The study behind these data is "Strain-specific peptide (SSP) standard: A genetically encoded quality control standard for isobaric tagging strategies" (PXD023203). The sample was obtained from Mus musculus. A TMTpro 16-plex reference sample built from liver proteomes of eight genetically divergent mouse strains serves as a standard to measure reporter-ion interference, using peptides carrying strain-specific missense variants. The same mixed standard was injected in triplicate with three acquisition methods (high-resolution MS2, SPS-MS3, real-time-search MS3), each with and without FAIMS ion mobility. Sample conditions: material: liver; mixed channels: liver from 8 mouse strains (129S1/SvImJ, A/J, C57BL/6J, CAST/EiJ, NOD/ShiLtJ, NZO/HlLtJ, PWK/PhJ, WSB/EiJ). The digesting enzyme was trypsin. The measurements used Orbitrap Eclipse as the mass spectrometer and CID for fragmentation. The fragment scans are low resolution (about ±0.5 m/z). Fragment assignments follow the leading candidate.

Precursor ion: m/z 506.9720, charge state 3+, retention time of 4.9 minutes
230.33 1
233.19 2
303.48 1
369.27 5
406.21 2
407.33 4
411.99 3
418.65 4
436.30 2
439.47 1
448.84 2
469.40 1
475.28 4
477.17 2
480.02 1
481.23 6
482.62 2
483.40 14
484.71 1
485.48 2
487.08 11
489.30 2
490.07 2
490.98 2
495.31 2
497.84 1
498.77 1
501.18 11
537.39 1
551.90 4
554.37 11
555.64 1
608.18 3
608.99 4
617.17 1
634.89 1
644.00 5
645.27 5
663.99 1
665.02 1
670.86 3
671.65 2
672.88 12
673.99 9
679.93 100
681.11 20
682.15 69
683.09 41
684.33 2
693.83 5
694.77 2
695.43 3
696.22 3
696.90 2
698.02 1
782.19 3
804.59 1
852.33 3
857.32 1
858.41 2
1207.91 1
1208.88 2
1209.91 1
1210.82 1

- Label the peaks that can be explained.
  y(4) at 554.37 | b(1)^2 at 369.27 | b(3)^2 at 483.40 | b(4)^2 at 551.90 | b(5)^2 at 608.99 | b(6)^2 at 672.88 | precursor-18^3 at 501.18

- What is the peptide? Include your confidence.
  [TMTpro]-K[TMTpro]VEHNQR (confidence 98%)

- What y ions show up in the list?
  y4.